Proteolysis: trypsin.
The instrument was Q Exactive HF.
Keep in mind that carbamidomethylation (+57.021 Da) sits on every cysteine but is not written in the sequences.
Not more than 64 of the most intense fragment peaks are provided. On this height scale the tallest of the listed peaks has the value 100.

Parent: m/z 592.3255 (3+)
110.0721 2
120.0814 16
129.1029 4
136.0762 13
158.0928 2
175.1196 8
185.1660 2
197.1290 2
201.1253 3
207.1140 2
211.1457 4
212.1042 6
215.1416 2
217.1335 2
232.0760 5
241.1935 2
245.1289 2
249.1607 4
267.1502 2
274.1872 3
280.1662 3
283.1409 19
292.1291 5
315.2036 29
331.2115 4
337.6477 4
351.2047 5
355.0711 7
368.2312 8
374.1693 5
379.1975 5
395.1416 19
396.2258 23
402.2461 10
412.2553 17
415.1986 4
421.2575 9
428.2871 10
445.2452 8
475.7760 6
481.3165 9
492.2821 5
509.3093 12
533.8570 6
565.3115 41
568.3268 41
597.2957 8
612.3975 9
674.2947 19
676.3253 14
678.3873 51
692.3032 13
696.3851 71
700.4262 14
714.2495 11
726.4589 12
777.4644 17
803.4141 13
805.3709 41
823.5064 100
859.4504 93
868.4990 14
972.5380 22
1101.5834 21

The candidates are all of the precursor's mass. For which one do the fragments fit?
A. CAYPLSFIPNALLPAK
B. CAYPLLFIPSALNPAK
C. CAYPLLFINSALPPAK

A. Matching the b and y ions to the spectrum gives 9 for A, 3 for B and 4 for C.

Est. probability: 0.99
What each peak is: 823.5064 = y8, 315.2036 = y3, 396.2258 = internal IPNA, 283.1409 = internal PNA, 674.2947 = b6-18, 395.1416 = b3, 412.2553 = y8^2, 120.0814 = imm. F, 692.3032 = b6, 136.0762 = imm. Y, 726.4589 = y7, 509.3093 = internal PNALL, 428.2871 = y4, 612.3975 = y6, 445.2452 = internal AYPL, 232.0760 = b2, 129.1029 = y1-18, 201.1253 = y2-17
Apparently also in the isolation window: DKTSPFELYQFFVR (3+, m/z 592.97): 175.1196 = y1, 274.1872 = y2, 421.2575 = y3, 568.3268 = y4, 696.3851 = y5, 805.3709 = b7, 859.4504 = y6, 972.5380 = y7, 1101.5834 = y8